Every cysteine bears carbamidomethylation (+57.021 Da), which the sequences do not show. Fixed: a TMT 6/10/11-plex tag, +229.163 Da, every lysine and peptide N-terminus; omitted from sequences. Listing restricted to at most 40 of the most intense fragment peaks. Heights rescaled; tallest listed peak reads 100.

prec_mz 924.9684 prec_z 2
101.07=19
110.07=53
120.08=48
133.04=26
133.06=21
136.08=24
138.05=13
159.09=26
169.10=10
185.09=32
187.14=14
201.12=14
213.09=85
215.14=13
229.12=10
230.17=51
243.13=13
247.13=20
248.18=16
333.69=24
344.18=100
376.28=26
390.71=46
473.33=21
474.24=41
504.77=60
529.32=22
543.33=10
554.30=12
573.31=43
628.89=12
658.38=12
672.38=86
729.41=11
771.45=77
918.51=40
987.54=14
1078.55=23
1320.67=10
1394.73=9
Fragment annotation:
247.13,y2 +DI
344.18,y3 +P
474.24,b2 +ED
573.31,b3 +V
672.38,b4 +V
771.45,b5 +V
918.51,b6 +F
1078.55,b7 +C
1320.67,b9 +LE
229.12,y2-H2O
185.09,internal-PD-CO
213.09,internal-PD
215.14,internal-LE-CO
243.13,internal-LE
101.07,Q immonium
120.08,F immonium
133.04,C(cam) immonium
230.17,cleaved tag
Call: EDVVVFCLEGQPDI (near certain, 99%)
Mods: only the fixed ones
Chemical formula: C79[13C]4H130N17[15N]O27S
Calculated monoisotopic mass: 1847.9178 Da
From protein: CD5 molecule like (CD5L, A6QNW7)
Residues the ladder does not order: E1-D2, L8-E9, G10-Q11, D13-I14

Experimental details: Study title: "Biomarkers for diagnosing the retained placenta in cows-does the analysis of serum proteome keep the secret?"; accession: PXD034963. Source species: Bos taurus. The study asked whether the serum proteome of dairy cows reveals biomarkers of retained placenta. Serum collected 12-24 h after calving from 9 cows with retained placenta and 6 with physiologic puerperium was compared by TMT-labelled LC-MS/MS, with each run holding five samples plus a pooled internal standard. Experimental condition: material: serum; time: 12-24 h after calving; mixed groups: retained placenta and physiologic puerperium samples plus pooled internal standard. Peptides were generated by digestion with trypsin. Instrument for these spectra: Q Exactive.